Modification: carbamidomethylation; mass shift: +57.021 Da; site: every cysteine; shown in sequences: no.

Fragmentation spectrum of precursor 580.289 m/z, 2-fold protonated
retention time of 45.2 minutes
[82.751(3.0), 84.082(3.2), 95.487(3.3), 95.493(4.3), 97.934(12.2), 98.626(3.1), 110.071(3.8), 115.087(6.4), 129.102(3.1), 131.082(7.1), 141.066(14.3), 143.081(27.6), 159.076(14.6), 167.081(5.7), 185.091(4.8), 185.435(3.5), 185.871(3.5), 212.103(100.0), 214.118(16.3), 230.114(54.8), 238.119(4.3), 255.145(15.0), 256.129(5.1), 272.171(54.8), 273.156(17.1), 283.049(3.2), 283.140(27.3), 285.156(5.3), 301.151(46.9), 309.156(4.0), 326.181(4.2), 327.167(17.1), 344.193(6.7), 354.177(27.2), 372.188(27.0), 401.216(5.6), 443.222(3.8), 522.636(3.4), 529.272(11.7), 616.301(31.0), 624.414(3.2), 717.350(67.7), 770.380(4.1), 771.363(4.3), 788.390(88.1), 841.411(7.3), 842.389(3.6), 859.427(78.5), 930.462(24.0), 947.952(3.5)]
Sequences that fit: {"ASAAAATSQEPR": "99%"}
PTMs: none | Elemental formula: C46H78N16O19 | Calculated monoisotopic mass: 1158.5629 Da | Intensity explained: 88% | Backbone bonds with an ion: 9 of 11 | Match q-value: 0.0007 | Neutral mass: 1158.563 Da | Cleavage: one end was not made by the enzyme
Marked peaks:
[82.751(3.0) [unassigned], 84.082(3.2) [unassigned], 95.487(3.3) [unassigned], 95.493(4.3) [unassigned], 97.934(12.2) [unassigned], 98.626(3.1) [unassigned], 110.071(3.8) [unassigned], 115.087(6.4) [internal AA-CO], 129.102(3.1) [unassigned], 131.082(7.1) [a2], 141.066(14.3) [b2-H2O], 143.081(27.6) [internal AA], 159.076(14.6) [b2], 167.081(5.7) [unassigned], 185.091(4.8) [unassigned], 185.435(3.5) [unassigned], 185.871(3.5) [unassigned], 212.103(100.0) [b3-H2O], 214.118(16.3) [internal AAA], 230.114(54.8) [b3], 238.119(4.3) [unassigned], 255.145(15.0) [y2-NH3], 256.129(5.1) [unassigned], 272.171(54.8) [y2], 273.156(17.1) [a4], 283.049(3.2) [unassigned], 283.140(27.3) [b4-H2O], 285.156(5.3) [internal AAAA], 301.151(46.9) [b4], 309.156(4.0) [unassigned], 326.181(4.2) [unassigned], 327.167(17.1) [unassigned], 344.193(6.7) [a5], 354.177(27.2) [b5-H2O], 372.188(27.0) [b5], 401.216(5.6) [y3], 443.222(3.8) [b6], 522.636(3.4) [unassigned], 529.272(11.7) [y4], 616.301(31.0) [y5], 624.414(3.2) [unassigned], 717.350(67.7) [y6], 770.380(4.1) [y7-H2O], 771.363(4.3) [y7-NH3], 788.390(88.1) [y7], 841.411(7.3) [y8-H2O], 842.389(3.6) [unassigned], 859.427(78.5) [y8], 930.462(24.0) [y9], 947.952(3.5) [unassigned]]

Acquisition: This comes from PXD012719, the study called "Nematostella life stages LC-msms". The sample was prepared from Nematostella vectensis. For digestion, trypsin was used. Fragmentation was carried out by HCD, with Q Exactive as the instrument.